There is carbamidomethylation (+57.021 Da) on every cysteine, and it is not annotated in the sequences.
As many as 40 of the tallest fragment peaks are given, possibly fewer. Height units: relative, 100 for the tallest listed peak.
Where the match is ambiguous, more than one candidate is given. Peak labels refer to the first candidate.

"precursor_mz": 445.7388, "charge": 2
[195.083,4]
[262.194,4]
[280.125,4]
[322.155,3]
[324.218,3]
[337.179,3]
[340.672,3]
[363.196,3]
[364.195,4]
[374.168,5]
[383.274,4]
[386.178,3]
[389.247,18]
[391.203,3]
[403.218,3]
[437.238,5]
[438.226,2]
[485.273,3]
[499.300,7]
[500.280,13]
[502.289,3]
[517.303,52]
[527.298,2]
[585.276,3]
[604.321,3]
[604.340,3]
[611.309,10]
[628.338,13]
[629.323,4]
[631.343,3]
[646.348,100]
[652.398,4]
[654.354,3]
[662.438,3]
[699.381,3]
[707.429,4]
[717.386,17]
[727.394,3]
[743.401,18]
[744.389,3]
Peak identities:
* 374.168 = b3
* 389.247 = y3
* 499.300 = y4-18
* 500.280 = y4-17
* 517.303 = y4
* 628.338 = y5-18
* 629.323 = y5-17
* 646.348 = y5
* 699.381 = y6-18
* 717.386 = y6
Assignment: [Delta:H(2)C(2)]-FAEQTLR
Confidence: 90%
Also possible: none in contention
Modifications: an acetaldehyde adduct on the N-terminus | Monoisotopic mass: 889.4658 Da | Precursor mass error: -3.1 ppm | Backbone bonds with an ion: 4 of 6 | From protein: Plectin (PLEC, Q15149) | Protein positions: 2310-2316 | Protein's organism: Homo sapiens | Precursor neutral mass: 889.463 Da

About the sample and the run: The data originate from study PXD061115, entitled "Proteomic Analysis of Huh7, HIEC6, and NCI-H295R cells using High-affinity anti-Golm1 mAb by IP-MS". Origin (species): Homo sapiens. For digestion, trypsin was used. Mass spectrometer used: Bruker Daltonics timsTOF series.